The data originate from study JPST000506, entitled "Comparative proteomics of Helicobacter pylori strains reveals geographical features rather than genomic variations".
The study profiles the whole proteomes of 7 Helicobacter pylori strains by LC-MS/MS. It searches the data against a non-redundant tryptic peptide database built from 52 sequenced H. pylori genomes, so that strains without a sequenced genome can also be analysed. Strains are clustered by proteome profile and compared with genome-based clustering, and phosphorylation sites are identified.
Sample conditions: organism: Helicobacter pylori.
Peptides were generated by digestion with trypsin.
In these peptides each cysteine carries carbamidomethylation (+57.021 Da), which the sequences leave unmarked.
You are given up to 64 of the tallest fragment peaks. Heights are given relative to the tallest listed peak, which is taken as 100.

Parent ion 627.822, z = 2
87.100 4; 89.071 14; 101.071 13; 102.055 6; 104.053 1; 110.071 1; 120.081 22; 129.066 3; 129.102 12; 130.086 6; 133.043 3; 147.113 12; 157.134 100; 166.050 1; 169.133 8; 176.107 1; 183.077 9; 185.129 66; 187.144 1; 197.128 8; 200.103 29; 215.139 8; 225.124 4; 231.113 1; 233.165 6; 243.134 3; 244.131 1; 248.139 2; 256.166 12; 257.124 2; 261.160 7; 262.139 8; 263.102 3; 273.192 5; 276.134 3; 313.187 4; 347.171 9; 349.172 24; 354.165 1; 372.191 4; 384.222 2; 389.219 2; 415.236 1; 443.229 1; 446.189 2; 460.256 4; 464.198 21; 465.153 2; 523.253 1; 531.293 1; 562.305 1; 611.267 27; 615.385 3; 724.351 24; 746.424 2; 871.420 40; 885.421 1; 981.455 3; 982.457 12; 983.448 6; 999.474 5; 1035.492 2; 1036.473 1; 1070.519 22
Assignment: ALAQFLFDSDK (high, 99%)
Monoisotopic mass: 1253.6292 Da
Backbone bonds with an ion: 9 of 10
Source protein: Chaperone protein ClpB (clpB, P71404)
Residues: 617-627
Observed mass: 1253.629 Da
Order not fixed by the main ion series: A1-L2
Peaks accounted for: {"a2": 157.134, "b2": 185.129, "y7": 871.420, "int AQ": 200.103, "y5": 611.267, "y6": 724.351, "y3": 349.172, "y9": 1070.519, "imm(F)": 120.081, "y4": 464.198, "imm(Q)": 101.071, "b3": 256.166, "y1": 147.113, "y8-NH3": 982.457, "y1-H2O": 129.102, "int AQF": 347.171, "y2": 262.139, "int FL": 261.160, "int FL-CO": 233.165, "y1-NH3": 130.086, "y8": 999.474, "int LAQ": 313.187, "int LAQF": 460.256, "int FD": 263.102, "int QF": 276.134, "int QF-CO": 248.139, "y4-H2O": 446.189, "b4": 384.222, "int QFL": 389.219, "y2-H2O": 244.131, "b5": 531.293, "int FLFD": 523.253, "y6-NH3^2+": 354.165}